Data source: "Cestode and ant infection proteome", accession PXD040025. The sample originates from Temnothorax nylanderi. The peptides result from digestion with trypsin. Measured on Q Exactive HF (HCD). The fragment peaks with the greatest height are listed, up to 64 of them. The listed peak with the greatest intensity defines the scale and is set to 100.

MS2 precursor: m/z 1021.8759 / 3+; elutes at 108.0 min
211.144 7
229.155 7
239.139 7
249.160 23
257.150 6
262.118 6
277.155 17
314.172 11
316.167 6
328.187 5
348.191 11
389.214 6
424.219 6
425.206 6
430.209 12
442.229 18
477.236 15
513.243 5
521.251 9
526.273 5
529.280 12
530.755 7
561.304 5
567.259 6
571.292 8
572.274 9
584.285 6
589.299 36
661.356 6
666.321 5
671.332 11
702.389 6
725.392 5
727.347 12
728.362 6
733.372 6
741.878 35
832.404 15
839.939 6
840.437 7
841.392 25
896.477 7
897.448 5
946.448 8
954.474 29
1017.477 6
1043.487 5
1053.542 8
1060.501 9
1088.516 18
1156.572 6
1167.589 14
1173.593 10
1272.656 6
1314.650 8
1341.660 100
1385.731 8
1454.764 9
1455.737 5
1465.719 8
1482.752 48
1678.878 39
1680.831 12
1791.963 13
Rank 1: YIAELAGNNNIVLPVPAFNVINGGSHAGNK
Match confidence: confident, 99%
Mods: none | Monoisotopic mass: 3062.5938 Da | Explained intensity: 59% | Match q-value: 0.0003 | Observed mass: 3062.606 Da | Residues whose order the peaks leave open: Y1-I2, L5-A6, G7-N8, P14-V15, P16-A17, G23-S25, A27-K30
Peak annotations:
- y4, 389.214
- y5, 526.273
- y8, 727.347
- y9, 841.392
- y10, 954.474
- y11, 1053.542
- y12, 1167.589
- y12^2, 584.285
- y13, 1314.650
- y15, 1482.752
- y15^2, 741.878
- y17, 1678.878
- y17^2, 839.939
- y18, 1791.963
- y18^2, 896.477
- b2, 277.155
- b3, 348.191
- b4, 477.236
- b6, 661.356
- b8, 832.404
- b9, 946.448
- b10, 1060.501
- b11, 1173.593
- b12, 1272.656
- b13, 1385.731
- y15-NH3, 1465.719
- y15-NH3^2, 733.372
- b10-NH3, 1043.487
- b11-NH3, 1156.572
- a2, 249.160
- internal LP, 211.144
- internal FN, 262.118
- internal IAE, 314.172
- internal PAF, 316.167
- internal PAFN, 430.209
- internal PAFNV, 529.280
- y17^2 iso1, 840.437